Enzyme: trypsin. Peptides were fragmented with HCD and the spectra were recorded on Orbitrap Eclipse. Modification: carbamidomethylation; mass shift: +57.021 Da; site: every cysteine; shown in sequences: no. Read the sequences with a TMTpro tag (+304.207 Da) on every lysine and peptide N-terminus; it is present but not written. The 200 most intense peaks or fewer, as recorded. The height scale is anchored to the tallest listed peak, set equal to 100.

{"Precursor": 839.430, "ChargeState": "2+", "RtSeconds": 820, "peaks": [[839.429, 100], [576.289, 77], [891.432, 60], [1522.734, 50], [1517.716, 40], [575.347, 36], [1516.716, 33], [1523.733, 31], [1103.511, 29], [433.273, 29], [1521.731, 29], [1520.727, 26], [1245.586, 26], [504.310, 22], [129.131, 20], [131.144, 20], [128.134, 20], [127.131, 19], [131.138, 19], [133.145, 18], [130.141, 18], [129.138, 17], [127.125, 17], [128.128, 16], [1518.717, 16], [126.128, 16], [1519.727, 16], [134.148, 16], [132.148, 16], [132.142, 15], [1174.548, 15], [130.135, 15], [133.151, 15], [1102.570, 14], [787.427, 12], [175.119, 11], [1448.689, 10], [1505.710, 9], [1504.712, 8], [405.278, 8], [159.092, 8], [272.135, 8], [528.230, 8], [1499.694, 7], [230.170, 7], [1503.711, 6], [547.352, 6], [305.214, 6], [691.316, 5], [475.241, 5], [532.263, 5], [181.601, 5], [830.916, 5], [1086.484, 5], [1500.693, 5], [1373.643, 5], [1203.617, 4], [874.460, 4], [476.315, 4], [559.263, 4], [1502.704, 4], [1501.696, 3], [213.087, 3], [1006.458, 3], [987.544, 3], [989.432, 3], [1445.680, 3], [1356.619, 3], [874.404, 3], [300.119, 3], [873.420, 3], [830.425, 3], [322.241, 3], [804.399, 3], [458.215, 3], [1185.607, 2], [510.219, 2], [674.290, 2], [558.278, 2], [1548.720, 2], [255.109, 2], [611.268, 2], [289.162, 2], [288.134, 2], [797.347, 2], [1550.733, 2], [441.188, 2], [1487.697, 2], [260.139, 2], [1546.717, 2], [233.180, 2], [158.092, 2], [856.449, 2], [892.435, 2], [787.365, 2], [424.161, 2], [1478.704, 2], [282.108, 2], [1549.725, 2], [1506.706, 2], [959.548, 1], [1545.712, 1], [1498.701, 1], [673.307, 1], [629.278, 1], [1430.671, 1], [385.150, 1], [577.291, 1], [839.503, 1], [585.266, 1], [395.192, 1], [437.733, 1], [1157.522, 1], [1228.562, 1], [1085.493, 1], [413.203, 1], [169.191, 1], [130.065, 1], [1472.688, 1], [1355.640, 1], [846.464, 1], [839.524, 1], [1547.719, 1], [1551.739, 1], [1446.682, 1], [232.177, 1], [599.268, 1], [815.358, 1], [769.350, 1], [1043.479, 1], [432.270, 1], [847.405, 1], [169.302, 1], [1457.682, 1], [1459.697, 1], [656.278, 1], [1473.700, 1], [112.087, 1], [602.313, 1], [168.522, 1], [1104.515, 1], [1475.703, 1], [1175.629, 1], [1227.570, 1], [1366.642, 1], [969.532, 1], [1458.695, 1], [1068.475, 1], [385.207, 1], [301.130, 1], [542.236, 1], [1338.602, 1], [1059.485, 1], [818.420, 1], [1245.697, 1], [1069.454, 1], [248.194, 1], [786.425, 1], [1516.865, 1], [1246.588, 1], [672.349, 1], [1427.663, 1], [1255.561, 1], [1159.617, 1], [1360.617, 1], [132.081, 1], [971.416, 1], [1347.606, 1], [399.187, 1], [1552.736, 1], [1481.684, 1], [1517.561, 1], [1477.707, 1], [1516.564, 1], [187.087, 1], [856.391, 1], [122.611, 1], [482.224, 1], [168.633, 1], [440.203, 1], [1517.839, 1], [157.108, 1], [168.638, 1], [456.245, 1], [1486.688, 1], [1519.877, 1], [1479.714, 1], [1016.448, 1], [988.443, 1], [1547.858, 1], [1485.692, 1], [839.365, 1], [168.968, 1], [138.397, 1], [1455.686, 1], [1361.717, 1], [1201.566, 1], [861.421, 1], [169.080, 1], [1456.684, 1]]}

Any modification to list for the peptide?
None to report.

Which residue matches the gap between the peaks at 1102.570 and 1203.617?
The difference is 101.047, which corresponds to threonine (T), residue mass 101.048.

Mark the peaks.
839.429 prec++ | 576.289 y4 | 891.432 y7 | 575.347 b3 | 1103.511 y9 | 433.273 b1 | 1245.586 y11 | 504.310 b2 | 129.131 reporter | 131.144 reporter | 128.134 reporter | 127.131 reporter | 131.138 reporter | 133.145 reporter | 130.141 reporter | 129.138 reporter | 127.125 reporter | 128.128 reporter | 126.128 reporter | 134.148 reporter | 132.148 reporter | 132.142 reporter | 1174.548 y10 | 130.135 reporter | 133.151 reporter | 1102.570 b8 | 787.427 b5 | 175.119 y1 | 405.278 a1 | 159.092 imm W | 272.135 y2-NH3 | 528.230 int PDSLD | 547.352 a3 | 305.214 whole tag | 691.316 y5 | 475.241 y3 | 830.916 prec-NH3++ | 1086.484 y9-NH3 | 1203.617 b9 | 874.460 b6 | 476.315 a2 | 559.263 y4-NH3 | 213.087 int PD | 1006.458 y8 | 987.544 b7 | 989.432 y8-NH3 | 874.404 y7-NH3 | 300.119 int PDS | 873.420 y7-H2O | 830.425 prec-H2O++ | 804.399 y6 | 458.215 y3-NH3 | 1185.607 b9-H2O | 674.290 y5-NH3 | 558.278 y4-H2O | 289.162 y2 | 288.134 int TW | 260.139 int TW-CO | 158.092 y1-NH3 | 856.449 b6-H2O | 892.435 y7 isotope | 282.108 int PDS-H2O | 959.548 a7 | 673.307 y5-H2O | 629.278 int PDSLDT | 577.291 y4 isotope | 1157.522 y10-NH3 | 1228.562 y11-NH3 | 1085.493 y9-H2O | 413.203 int PDSL | 846.464 a6 | 112.087 imm R-NH3 | 1104.515 y9 isotope | 1175.629 a9 | 1227.570 y11-H2O | 969.532 b7-H2O | 301.130 int WN | 1246.588 y11 isotope | 157.108 y1-H2O | 988.443 y8-H2O

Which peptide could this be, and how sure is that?
QAAPDSLDTWNR [99%]

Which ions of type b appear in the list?
b1, b2, b3, b5, b6, b7, b8 and b9.

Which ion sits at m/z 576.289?
The peak at m/z 576.289 is assigned to y4, which represents the last 4 residues (TWNR), charge 1+.

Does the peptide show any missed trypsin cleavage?
No, none.

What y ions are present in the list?
y1, y2, y3, y4, y5, y6, y7, y8, y9, y10 and y11.